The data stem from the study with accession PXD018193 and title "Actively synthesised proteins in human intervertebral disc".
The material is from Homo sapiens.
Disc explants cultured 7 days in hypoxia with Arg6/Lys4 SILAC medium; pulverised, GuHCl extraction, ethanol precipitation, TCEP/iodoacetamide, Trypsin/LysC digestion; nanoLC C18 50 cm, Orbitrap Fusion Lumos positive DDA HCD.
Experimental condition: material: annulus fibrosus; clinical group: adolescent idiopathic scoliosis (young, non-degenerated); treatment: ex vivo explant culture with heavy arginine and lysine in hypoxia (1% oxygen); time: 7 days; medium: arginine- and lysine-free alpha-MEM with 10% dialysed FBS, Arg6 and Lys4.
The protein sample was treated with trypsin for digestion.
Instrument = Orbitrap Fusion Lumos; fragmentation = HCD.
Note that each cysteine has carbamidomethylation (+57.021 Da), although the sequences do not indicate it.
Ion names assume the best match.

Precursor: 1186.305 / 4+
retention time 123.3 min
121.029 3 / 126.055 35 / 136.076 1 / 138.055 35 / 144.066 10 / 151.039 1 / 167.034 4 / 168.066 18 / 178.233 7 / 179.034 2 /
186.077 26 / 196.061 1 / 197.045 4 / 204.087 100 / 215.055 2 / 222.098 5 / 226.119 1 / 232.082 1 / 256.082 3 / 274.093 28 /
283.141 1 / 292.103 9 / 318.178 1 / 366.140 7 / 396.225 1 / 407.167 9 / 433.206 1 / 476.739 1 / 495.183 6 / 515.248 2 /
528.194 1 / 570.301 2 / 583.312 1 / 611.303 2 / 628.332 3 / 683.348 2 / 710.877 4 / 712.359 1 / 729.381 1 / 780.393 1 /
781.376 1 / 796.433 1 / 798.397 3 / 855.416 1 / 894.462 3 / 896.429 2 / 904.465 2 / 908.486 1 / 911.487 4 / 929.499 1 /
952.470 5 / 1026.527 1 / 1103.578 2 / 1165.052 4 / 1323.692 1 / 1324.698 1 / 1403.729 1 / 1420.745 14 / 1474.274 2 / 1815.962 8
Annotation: none
Rank 1: no peptide assigned
Measured neutral mass: 4741.191 Da